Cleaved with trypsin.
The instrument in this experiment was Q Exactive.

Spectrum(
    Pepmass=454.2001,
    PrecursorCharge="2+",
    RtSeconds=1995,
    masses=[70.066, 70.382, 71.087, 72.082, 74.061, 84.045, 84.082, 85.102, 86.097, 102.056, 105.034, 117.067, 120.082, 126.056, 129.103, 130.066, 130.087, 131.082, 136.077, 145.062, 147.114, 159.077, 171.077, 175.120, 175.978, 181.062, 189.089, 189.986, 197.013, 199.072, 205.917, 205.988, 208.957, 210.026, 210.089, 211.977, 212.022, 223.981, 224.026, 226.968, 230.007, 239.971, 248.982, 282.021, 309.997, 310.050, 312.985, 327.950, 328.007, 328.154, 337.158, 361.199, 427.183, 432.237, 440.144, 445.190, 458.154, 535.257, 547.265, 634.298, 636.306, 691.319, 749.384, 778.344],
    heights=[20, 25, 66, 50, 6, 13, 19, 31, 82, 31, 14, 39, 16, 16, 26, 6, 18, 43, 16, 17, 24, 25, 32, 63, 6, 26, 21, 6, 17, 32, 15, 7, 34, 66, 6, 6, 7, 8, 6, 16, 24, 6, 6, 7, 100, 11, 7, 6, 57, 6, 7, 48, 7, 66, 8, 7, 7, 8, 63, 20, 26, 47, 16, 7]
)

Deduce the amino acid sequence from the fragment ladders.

Precursor (2+) at m/z 454.2001: neutral mass 906.386 Da.

In the y series, reading runs from the C-terminus and begins at water plus a proton (19.018):
y1 175.120: +156.102 = R
y2 361.199: +186.079 = W
y3 432.237: +71.038 = A
y4 547.265: +115.028 = D
y5 634.298: +87.033 = S
y6 691.319: +57.021 = G
y7 778.344: +87.025 = S
Remainder from the last y ion to MH+: 129.05 = E

Peptide matched to the spectrum: ESGSDAWR, computed mass 906.383 Da.

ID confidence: 99%
Fragment ions: 84.045 -> imm(E-H2O); 102.056 -> a1; 175.120 -> y1; 189.089 -> a2; 199.072 -> b2-H2O; 337.158 -> y6-H2O++; 361.199 -> y2; 432.237 -> y3; 458.154 -> b5-H2O; 547.265 -> y4; 634.298 -> y5; 691.319 -> y6; 778.344 -> y7